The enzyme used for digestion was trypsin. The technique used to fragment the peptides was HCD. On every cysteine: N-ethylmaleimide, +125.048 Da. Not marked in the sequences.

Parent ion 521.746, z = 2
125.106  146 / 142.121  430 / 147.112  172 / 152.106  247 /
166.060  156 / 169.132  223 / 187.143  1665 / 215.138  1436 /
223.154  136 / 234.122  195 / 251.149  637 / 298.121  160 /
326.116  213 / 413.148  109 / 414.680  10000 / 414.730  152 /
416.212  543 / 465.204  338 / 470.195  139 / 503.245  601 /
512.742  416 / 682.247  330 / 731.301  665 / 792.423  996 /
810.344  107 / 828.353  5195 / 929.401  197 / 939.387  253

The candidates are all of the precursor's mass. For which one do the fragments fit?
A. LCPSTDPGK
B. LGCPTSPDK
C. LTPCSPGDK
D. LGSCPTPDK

Choice C (LTPCSPGDK). Matched b and y ions: 4 for A, 3 for B, 9 for C and 3 for D.

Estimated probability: 0.99
Peak assignments:
mz,ion
147.112,y1
187.143,a2
215.138,b2
298.121,internal-PC-CO
326.116,internal-PC
413.148,internal-PCS
414.680,y7++
416.212,y4
465.204,y8++
503.245,y5
512.742,p-H2O++
682.247,internal-PCSPGD
731.301,y6
810.344,y7-H2O
828.353,y7
929.401,y8